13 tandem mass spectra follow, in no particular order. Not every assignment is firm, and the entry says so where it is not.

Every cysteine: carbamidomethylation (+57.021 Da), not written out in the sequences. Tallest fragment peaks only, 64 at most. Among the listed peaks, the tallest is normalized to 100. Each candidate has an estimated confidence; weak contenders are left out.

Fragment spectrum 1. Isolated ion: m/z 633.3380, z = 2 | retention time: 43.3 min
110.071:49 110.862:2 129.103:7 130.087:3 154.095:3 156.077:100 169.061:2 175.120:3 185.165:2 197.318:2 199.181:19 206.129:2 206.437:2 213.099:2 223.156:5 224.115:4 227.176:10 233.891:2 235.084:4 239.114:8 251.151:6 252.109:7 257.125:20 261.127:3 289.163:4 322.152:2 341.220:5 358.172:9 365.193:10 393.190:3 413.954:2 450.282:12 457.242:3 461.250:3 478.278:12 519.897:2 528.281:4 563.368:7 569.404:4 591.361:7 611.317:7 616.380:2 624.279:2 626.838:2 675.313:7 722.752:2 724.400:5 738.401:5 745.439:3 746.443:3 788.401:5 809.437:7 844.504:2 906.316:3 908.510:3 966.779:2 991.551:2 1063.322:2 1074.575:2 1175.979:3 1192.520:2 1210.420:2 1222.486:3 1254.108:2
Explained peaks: y1 +H (156.077) | y2 +T (257.125) | y3 +T (358.172) | y4 +V (457.242) | y5 +A (528.281) | y6 +M[Oxidation] (675.313) | y7 +I (788.401) | b2 +LL (227.176) | b3 +N (341.220) | b4 +H (478.278) | b5 +I (591.361) | b6 +M[Oxidation] (738.401) | b7 +A (809.437) | b8 +V (908.510) | y2-H2O (239.114) | y6-CH4SO (611.317) | y7-CH4SO (724.400) | b4-NH3 (461.250) | b7-CH4SO (745.439) | b8-CH4SO (844.504) | b9-H2O (991.551) | a2 (199.181) | a4 (450.282) | a5 (563.368) | int HI-CO (223.156) | int NH-CO (224.115) | int HI (251.151) | int NH (252.109) | int IM[Oxidation] (261.127) | int LNH (365.193) | imm. H (110.071)
Plausible peptides: {"LLNHIM[Oxidation]AVTTH": "very strong, 99%"}
Explained intensity: 81%
Taxon: Homo sapiens
Precursor neutral mass: 1264.661 Da

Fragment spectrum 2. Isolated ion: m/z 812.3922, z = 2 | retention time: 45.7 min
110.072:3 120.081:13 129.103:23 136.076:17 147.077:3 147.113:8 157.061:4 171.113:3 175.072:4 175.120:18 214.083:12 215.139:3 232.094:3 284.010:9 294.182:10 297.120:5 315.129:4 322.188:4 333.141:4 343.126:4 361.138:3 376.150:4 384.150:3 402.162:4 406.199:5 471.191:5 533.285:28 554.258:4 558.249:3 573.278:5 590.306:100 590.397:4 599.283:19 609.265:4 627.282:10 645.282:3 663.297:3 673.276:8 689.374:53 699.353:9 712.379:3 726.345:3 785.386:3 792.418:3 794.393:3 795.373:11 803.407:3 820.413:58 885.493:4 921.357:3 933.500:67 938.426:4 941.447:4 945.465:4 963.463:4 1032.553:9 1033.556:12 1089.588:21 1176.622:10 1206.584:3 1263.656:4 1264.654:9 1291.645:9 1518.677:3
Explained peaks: y1 +R (175.120) | y2 +F (322.188) | y4 +PN (533.285) | y5 +G (590.306) | y6 +V (689.374) | y7 +M (820.413) | y8 +L (933.500) | y10 +GV (1089.588) | y11 +S (1176.622) | y12 +S (1263.656) | b4 (361.138) | y5-NH3 (573.278) | b4-H2O (343.126) | b8-H2O (673.276) | a4 (333.141) | int SS-CO (147.077) | int SS-H2O (157.061) | int SS (175.072) | int SSG-H2O (214.083) | int SSG (232.094) | imm. F (120.081)
Plausible peptides: {"[Acetyl]-GSSSSSGVLMVGPNFR": "very strong, 99%"}
Explained intensity: 62%
Taxon: Homo sapiens
Precursor neutral mass: 1622.770 Da

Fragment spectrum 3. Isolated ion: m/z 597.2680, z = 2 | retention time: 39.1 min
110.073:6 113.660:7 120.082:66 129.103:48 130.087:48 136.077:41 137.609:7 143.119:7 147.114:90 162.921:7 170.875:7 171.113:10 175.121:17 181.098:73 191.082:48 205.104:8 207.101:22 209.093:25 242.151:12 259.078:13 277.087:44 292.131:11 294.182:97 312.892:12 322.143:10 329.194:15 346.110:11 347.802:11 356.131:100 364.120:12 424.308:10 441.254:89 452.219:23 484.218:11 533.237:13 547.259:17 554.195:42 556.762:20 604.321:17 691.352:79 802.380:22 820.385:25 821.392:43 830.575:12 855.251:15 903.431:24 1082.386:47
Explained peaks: y1 +K (147.114) | y2 +F (294.182) | y3 +F (441.254) | y4 +Y (604.321) | y5 +S (691.352) | y6 +E (820.385) | y7^2+ +M[Oxidation] (484.218) | y1-H2O (129.103) | y1-NH3 (130.087) | y6-H2O (802.380) | y7-CH4SO (903.431) | y7-CH4SO^2+ (452.219) | b2-H2O (209.093) | b3-H2O (356.131) | int M[Oxidation]E-H2O (259.078) | int M[Oxidation]E (277.087) | int M[Oxidation]ES-H2O (346.110) | int M[Oxidation]ES (364.120) | imm. F (120.082) | imm. Y (136.077)
Plausible peptides: {"EPM[Oxidation]ESYFFK": "very strong, 99%"}
Explained intensity: 63%
Taxon: Homo sapiens
Precursor neutral mass: 1192.521 Da

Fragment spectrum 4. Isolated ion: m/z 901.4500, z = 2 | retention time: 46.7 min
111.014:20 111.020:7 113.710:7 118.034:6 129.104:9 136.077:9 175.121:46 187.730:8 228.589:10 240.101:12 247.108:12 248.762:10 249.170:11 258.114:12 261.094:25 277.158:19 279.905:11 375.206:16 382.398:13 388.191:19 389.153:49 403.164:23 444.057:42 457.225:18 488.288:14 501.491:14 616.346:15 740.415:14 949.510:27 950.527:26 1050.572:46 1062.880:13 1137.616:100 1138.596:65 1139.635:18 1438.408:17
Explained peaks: y1 +R (175.121) | y3 +AE (375.206) | y4 +I (488.288) | y5 +Q (616.346) | y9 (1050.572) | b2 +ME (261.094) | b3 +Q (389.153) | imm. Y (136.077)
Plausible peptides: {"MEQYLSTGYLQIAER": "very strong, 99%"}
Explained intensity: 28%
Taxon: Homo sapiens
Precursor neutral mass: 1800.885 Da

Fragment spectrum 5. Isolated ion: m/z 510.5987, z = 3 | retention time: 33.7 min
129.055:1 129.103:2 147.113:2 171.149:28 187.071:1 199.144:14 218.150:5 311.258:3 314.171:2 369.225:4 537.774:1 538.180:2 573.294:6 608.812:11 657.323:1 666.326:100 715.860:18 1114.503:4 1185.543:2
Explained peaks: y1 +K (147.113) | y2 +A (218.150) | y9^2+ (537.774) | y10^2+ +A (573.294) | y11^2+ +A (608.812) | y12^2+ +D (666.326) | y13^2+ +V (715.860) | b2 +VV (199.144) | b3 +D (314.171) | y1-H2O (129.103) | y12-H2O^2+ (657.323) | a2 (171.149) | int DA (187.071)
Plausible peptides: {"VVDAAEAERLEEAK": "very strong, 99%"}
Explained intensity: 93%
Taxon: Homo sapiens
Precursor neutral mass: 1528.774 Da

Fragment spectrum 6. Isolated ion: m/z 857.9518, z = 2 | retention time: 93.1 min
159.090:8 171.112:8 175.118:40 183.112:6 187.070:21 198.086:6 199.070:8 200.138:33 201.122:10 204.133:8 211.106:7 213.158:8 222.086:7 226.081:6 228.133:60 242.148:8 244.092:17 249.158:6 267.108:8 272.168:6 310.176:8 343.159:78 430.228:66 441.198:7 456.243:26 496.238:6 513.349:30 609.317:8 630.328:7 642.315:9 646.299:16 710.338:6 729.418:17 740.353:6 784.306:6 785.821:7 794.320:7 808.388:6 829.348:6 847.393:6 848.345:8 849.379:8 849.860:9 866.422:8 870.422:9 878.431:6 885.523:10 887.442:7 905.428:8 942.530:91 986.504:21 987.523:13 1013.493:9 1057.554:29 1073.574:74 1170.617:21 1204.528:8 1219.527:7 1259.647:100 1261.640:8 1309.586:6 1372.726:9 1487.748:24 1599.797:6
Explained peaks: y1 +R (175.118) | y4 +PLK (513.349) | y6 +SE (729.418) | y9 +GGV (942.530) | y10 +M (1073.574) | y11 +W (1259.647) | y11^2+ (630.328) | y12 +I (1372.726) | y13 +D (1487.748) | b2 +NI (228.133) | b3 +D (343.159) | b4 +I (456.243) | b5 +W (642.315) | b2-NH3 (211.106) | a2 (200.138) | imm. W (159.090)
Plausible peptides: {"NIDIWMGGVSEPLKR": "very strong, 99%"}
Explained intensity: 55%
Taxon: Homo sapiens
Precursor neutral mass: 1713.889 Da

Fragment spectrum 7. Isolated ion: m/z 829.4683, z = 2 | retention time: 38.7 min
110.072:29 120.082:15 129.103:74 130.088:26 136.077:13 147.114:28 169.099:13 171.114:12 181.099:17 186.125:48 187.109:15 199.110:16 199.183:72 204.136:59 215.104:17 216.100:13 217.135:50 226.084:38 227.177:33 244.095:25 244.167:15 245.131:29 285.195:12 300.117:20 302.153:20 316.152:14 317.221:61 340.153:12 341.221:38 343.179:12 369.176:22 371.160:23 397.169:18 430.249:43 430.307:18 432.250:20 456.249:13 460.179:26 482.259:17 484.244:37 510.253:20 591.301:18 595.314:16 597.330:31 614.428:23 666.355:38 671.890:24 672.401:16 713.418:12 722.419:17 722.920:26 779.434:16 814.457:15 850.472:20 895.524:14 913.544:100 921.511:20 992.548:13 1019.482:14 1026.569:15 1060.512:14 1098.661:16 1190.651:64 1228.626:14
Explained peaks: y1 +K (147.114) | y2 +G (204.136) | y3 +L (317.221) | y4 +I (430.307) | y6 +AL (614.428) | y9 +PSD (913.544) | y11 +GK (1098.661) | y13^2+ +PF (671.890) | y14^2+ +T (722.419) | b2 +VD (215.104) | b3 +T (316.152) | b12 (1228.626) | y1-H2O (129.103) | y1-NH3 (130.088) | y2-H2O (186.125) | y9-H2O (895.524) | y14-H2O^2+ (713.418) | a2 (187.109) | int PFG (302.153) | int PSDA (371.160) | int PFGK (430.249) | int PSDAL (484.244) | int PSDALI (597.330) | imm. F (120.082) | y14^2+ M+1 (722.920)
Plausible peptides: {"VDTPFGKPSDALILGK": "very strong, 99%"}
Explained intensity: 47%
Taxon: Homo sapiens
Precursor neutral mass: 1656.922 Da

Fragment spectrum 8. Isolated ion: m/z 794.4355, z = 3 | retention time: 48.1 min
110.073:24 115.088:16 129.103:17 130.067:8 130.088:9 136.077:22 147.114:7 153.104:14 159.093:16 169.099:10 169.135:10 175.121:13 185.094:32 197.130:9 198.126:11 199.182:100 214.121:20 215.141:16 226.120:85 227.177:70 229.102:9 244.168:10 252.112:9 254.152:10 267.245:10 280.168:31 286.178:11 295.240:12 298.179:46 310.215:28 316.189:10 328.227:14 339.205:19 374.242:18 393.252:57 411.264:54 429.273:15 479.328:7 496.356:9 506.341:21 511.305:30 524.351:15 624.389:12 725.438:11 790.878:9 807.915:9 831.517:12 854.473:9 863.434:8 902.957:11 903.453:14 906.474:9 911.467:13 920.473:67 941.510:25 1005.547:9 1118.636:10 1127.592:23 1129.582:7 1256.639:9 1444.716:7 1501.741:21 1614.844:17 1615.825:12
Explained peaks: y1 +K (147.114) | y3 +NL (374.242) | y4 +H (511.305) | y5 +L (624.389) | y6 +T (725.438) | y7 +E (854.473) | y8 +S (941.510) | y9 +W (1127.592) | y10 +E (1256.639) | y12 +ST (1444.716) | y13 +G (1501.741) | y14^2+ +I (807.915) | y16^2+ +PQ (920.473) | b2 +LL (227.177) | b3 +T (328.227) | b4 +T (429.273) | y1-H2O (129.103) | y1-NH3 (130.088) | y15-NH3^2+ (863.434) | y16-H2O^2+ (911.467) | b3-H2O (310.215) | b4-H2O (411.264) | b5-H2O (524.351) | a2 (199.182) | int LT-H2O (197.130) | int PQ-CO (198.126) | int LT (215.141) | int PQ (226.120) | int HN (252.112) | int LTT-H2O (298.179) | int LTT (316.189) | int IPQ (339.205) | imm. H (110.073) | imm. W (159.093)
Plausible peptides: {"LLTTIPQIGSTEWSETLHNLK": "very strong, 99%"}
Explained intensity: 66%
Taxon: Homo sapiens
Precursor neutral mass: 2380.285 Da

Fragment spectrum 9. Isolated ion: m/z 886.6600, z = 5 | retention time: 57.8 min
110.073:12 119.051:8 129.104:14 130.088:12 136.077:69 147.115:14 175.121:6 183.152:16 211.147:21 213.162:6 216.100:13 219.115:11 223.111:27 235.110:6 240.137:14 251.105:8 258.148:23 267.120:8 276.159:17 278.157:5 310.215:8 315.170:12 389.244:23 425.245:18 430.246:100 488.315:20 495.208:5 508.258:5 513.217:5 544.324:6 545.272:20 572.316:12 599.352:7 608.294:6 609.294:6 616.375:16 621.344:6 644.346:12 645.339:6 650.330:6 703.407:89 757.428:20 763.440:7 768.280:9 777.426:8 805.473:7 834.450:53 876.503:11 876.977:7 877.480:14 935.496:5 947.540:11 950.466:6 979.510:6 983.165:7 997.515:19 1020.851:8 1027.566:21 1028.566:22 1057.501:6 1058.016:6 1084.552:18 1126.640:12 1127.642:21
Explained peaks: y1 +R (175.121) | y4 +PSA (430.246) | y5 +D (545.272) | y6 +V (644.346) | y7 +L (757.428) | y10 +GNV (1027.566) | y11 +V (1126.640) | b5-H2O^2+ (315.170) | a2 (258.148) | int LVDP (425.245) | y10 M+1 (1028.566)
Plausible peptides: {"[Acetyl]-KDFLTGMCLFLQSLRQKQPERLCSGPGIVGNVLVDPSAR": "weak, 60%"}
Precursor neutral mass: 4428.264 Da

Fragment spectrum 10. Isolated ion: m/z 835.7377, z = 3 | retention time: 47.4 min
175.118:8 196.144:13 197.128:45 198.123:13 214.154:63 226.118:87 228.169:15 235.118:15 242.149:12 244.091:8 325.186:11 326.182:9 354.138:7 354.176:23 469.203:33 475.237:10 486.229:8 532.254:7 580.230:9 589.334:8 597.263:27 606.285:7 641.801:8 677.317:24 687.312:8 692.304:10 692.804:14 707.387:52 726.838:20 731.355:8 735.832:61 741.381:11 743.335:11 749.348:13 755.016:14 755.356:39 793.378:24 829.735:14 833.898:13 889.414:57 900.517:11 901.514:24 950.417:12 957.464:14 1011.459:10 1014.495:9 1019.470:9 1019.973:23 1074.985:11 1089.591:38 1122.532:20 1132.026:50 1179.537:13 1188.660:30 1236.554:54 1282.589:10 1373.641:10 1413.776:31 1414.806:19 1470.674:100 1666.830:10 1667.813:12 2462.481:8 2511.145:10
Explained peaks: y1 +R (175.118) | y4 +GWG (475.237) | y5 +M (606.285) | y6 +A (677.317) | y8 +CL (950.417) | y10 +TQ (1179.537) | y11 +G (1236.554) | y12^2+ +H (687.312) | y13 +P (1470.674) | y13^2+ (735.832) | y15^2+ +PV (833.898) | y18^2+ +QDQ (1019.470) | y20^2+ +PQ (1132.026) | y20^3+ (755.016) | b2 +QL (242.149) | y13-H2O^2+ (726.838) | y16-NH3^2+ (889.414) | y19-NH3^2+ (1074.985) | a2 (214.154) | prec-NH3^3+ (829.735) | int PV (197.128) | int PQ-CO (198.123) | int PQ (226.118) | int PH (235.118) | int QD (244.091) | int QPV (325.186) | int PQQ (354.176) | int PQQD (469.203) | int PQQDQ (597.263) | y20^3+ M+1 (755.356) | y18^2+ M+1 (1019.973)
Plausible peptides: {"QLPQQDQPVPHGTQCLAMGWGR selected as M+1": "strong, 90%"}
Explained intensity: 64%
Taxon: Homo sapiens
Precursor neutral mass: 2504.191 Da (M+1 peak)

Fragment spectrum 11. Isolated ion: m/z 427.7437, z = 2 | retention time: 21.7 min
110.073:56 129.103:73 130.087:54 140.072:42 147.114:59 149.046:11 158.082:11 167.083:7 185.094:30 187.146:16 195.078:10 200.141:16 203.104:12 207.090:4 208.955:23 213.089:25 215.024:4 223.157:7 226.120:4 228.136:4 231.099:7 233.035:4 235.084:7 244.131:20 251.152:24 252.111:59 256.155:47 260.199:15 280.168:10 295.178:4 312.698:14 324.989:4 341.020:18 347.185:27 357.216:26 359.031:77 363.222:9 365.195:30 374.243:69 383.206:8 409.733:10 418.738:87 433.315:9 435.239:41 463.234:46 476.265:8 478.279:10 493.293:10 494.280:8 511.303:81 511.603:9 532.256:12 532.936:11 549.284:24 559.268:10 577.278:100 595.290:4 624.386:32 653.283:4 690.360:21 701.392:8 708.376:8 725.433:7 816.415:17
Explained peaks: y1 +K (147.114) | y2 +L (260.199) | y3 +N (374.243) | y4 +H (511.303) | y4^2+ (256.155) | y5 +L (624.386) | y5^2+ (312.698) | y6 +T (725.433) | y6^2+ (363.222) | b2 +ET (231.099) | b5 +LHN (595.290) | b6 +L (708.376) | y1-H2O (129.103) | y1-NH3 (130.087) | y3-NH3 (357.216) | y4-H2O (493.293) | y4-NH3 (494.280) | b2-H2O (213.089) | b4-H2O (463.234) | b5-H2O (577.278) | b6-H2O (690.360) | a2 (203.104) | prec-H2O^2+ (418.738) | int NL-CO (200.141) | int LH-CO (223.157) | int NL (228.136) | int LH (251.152) | int HN (252.111) | int LHN (365.195) | int LHNL (478.279) | imm. H (110.073)
Plausible peptides: {"ETLHNLK": "very strong, 99%"}
Explained intensity: 67%
Taxon: Homo sapiens
Precursor neutral mass: 853.473 Da

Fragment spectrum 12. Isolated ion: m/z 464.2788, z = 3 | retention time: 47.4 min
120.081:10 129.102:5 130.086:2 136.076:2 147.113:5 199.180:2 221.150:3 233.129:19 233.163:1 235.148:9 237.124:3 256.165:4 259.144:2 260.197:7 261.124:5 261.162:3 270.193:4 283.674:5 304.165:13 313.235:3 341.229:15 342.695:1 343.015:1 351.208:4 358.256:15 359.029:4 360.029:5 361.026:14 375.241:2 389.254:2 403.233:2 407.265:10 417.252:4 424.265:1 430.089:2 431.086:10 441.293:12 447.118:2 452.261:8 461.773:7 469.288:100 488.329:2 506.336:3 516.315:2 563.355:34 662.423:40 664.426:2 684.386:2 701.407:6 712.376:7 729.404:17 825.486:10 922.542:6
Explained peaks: y1 +K (147.113) | y2 +L (260.197) | y3 +F (407.265) | y4 +V (506.336) | y5 +G (563.355) | y6 +V (662.423) | y7 +Y (825.486) | y8 +P (922.542) | y8^2+ (461.773) | b2 +RL (270.193) | b3 +A (341.229) | b4 +Q (469.288) | b4^2+ (235.148) | b5^2+ +P (283.674) | b6 +Y (729.404) | y1-H2O (129.102) | y1-NH3 (130.086) | y3-H2O (389.254) | b4-NH3 (452.261) | b6-NH3 (712.376) | a3 (313.235) | a4 (441.293) | a6 (701.407) | int PY-CO (233.129) | int FL-CO (233.163) | int VGV (256.165) | int PY (261.124) | int FL (261.162) | int GVF (304.165) | int VGVF (403.233) | int GVFL (417.252) | imm. F (120.081) | imm. Y (136.076)
Plausible peptides: {"RLAQPYVGVFLK": "very strong, 99%"}
Explained intensity: 83%
Taxon: Homo sapiens
Precursor neutral mass: 1389.815 Da

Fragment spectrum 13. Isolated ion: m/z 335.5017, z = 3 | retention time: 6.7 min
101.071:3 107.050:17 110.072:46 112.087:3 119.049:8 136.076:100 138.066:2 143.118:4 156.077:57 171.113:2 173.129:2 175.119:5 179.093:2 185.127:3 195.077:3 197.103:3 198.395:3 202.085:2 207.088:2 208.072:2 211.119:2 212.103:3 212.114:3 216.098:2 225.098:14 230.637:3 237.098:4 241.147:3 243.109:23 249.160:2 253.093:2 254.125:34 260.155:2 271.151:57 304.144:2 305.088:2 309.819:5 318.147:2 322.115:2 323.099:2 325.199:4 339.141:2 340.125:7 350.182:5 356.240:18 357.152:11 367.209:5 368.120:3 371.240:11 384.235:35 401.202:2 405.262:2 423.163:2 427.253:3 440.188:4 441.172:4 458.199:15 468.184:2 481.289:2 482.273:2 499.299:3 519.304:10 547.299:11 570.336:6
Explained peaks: y1 +H (156.077) | y2 +S (243.109) | y3 +N (357.152) | y4 +T (458.199) | b2 +NR (271.151) | b3 +L (384.235) | b4 +Y (547.299) | y1-H2O (138.066) | y2-H2O (225.098) | y3-H2O (339.141) | y3-NH3 (340.125) | y4-H2O (440.188) | y4-NH3 (441.172) | b2-NH3 (254.125) | b3-NH3 (367.209) | a3 (356.240) | a4 (519.304) | int TN (216.098) | imm. H (110.072) | imm. R-NH3 (112.087) | imm. Y (136.076)
Plausible peptides: {"NRLYTNSH": "very strong, 99%"}
Explained intensity: 77%
Taxon: Homo sapiens
Precursor neutral mass: 1003.483 Da

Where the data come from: Organism: Homo sapiens. How were the ions fragmented? By HCD.